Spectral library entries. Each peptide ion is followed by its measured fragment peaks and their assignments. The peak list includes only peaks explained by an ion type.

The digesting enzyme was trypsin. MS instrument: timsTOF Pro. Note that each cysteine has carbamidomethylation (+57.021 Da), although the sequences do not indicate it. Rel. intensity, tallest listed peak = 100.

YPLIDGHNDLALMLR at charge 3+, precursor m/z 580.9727
(271.179,9) <y2-NH3>
(356.190,19) <b3-H2O>
(402.213,14) <y3-NH3>
(419.242,33) <y3>
(513.240,10) <b9^2>
(532.323,43) <y4>
(541.791,33) <y9^2>
(570.302,17) <y10^2>
(603.361,98) <y5>
(619.302,15) <y11-NH3^2>
(675.358,20) <y12-H2O^2>
(716.451,61) <y6>
(831.472,80) <y7>
(945.513,100) <y8>
(1025.463,11) <b9>
(1082.588,19) <y9>
(1121.590,10) <y10-H2O>
(1254.616,94) <y11>
(1367.706,75) <y12>
(1480.803,56) <y13>
Reliability: 99%

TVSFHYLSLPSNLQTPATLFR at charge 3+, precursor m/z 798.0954
(281.124,3) <int PSN-H2O>
(299.134,10) <int PSN>
(412.219,5) <int LPSN>
(435.272,3) <y3>
(535.231,2) <int SFHY>
(536.322,6) <y4>
(572.285,5) <b5>
(607.357,5) <y5>
(641.325,6) <int PSNLQT>
(664.362,7) <y12-NH3^2>
(704.408,100) <y6>
(707.355,6) <a6>
(721.373,9) <b13-H2O^2>
(730.381,12) <b13^2>
(735.347,9) <b6>
(805.456,64) <y7>
(820.440,2) <a7>
(848.428,4) <b7>
(915.501,17) <y8-H2O>
(917.452,14) <b8-H2O>
(933.516,41) <y8>
(935.460,15) <b8>
(970.985,2) <b18-NH3^2>
(1020.549,3) <a9>
(1030.536,33) <b9-H2O>
(1046.603,6) <y9>
(1048.545,32) <b9>
(1088.071,2) <y19-NH3^2>
(1214.619,2) <b11-H2O>
(1232.634,11) <b11>
(1329.658,11) <b12-NH3>
(1344.724,21) <y12>
(1346.670,11) <b12>
(1431.762,3) <a13>
(1459.753,28) <b13>
(1569.801,7) <b14-H2O>
(1670.840,10) <b15-H2O>
(1688.861,9) <b15>
Reliability: 99%

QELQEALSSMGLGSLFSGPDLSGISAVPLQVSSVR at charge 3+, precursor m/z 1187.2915
(357.141,2) <int SGPD>
(402.197,1) <int QVSS>
(443.257,3) <y8^2>
(443.761,4) <y8^2 M+1>
(448.254,3) <y4>
(470.222,1) <int PDLSG>
(499.246,5) <b4>
(547.319,7) <y5>
(628.292,6) <b5>
(675.382,5) <y6>
(682.303,2) <b6-NH3>
(699.327,8) <b6>
(756.939,2) <y15^2>
(812.415,24) <b7>
(862.971,3) <y17^2>
(885.513,100) <y8>
(891.494,6) <y18^2>
(899.455,10) <b8>
(984.582,25) <y9>
(1055.621,5) <y10>
(1099.504,4) <b10-H2O>
(1117.513,3) <b10>
(1142.651,26) <y11>
(1255.732,6) <y12>
(1287.616,3) <b12>
(1312.744,4) <y13>
(1344.656,2) <b13>
(1526.750,8) <b15-H2O>
(1544.755,5) <b15>
(1761.856,6) <b17-NH3>
(1781.979,15) <y18>
(1869.003,19) <y19>
(2016.086,9) <y20>
(2161.034,8) <b21>
(2216.191,7) <y22>
(2248.080,8) <b22>
(2273.205,20) <y23>
(2305.110,5) <b23>
(2386.291,3) <y24>
(2418.177,23) <b24>
(2443.313,15) <y25>
(2488.200,6) <b25-NH3>
(2505.223,5) <b25>
(2558.240,16) <b26-H2O>
(2574.358,4) <y26>
(2576.238,12) <b26>
(2657.303,6) <b27-H2O>
(2675.318,32) <b27>
(2748.412,6) <y28>
(2861.502,3) <y29>
(2932.523,3) <y30>
Reliability: 90%

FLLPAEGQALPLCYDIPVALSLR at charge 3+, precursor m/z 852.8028
(375.237,4) <y3>
(439.128,4) <int CYD>
(483.220,3) <int PAEGQ>
(488.318,4) <y4>
(554.258,2) <int PAEGQA>
(559.353,2) <y5>
(649.261,30) <int PLCYD>
(671.380,5) <b6>
(755.475,100) <y7>
(762.346,15) <int PLCYDI>
(868.555,5) <y8>
(927.489,28) <b9>
(983.591,15) <y9>
(1040.579,36) <b10>
(1146.654,5) <y10>
(1306.684,5) <y11>
(1516.820,65) <y13>
Reliability: 99%

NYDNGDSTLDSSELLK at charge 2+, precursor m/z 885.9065
(250.116,23) <a2>
(278.111,8) <b2>
(373.280,11) <y3>
(376.113,6) <b3-NH3>
(393.137,15) <b3>
(402.123,5) <int DNGD>
(450.160,3) <int YDNG>
(479.187,4) <a4>
(489.173,3) <b4-H2O>
(490.154,5) <b4-NH3>
(502.324,17) <y4>
(507.183,22) <b4>
(547.174,8) <b5-NH3>
(564.204,8) <b5>
(589.357,20) <y5>
(662.211,20) <b6-NH3>
(676.385,41) <y6>
(679.233,26) <b6>
(749.237,9) <b7-NH3>
(766.266,9) <b7>
(791.412,68) <y7>
(850.285,7) <b8-NH3>
(867.306,5) <b8>
(904.497,43) <y8>
(952.394,3) <a9>
(980.396,4) <b9>
(1005.544,34) <y9>
(1092.580,36) <y10>
(1207.605,6) <y11>
(1246.621,3) <y12-H2O>
(1264.625,28) <y12>
(1378.666,37) <y13>
(1476.684,3) <y14-NH3>
(1493.695,26) <y14>
(1638.731,11) <y15-H2O>
(1656.755,26) <y15>
(1770.800,100) <prec>
Reliability: 99%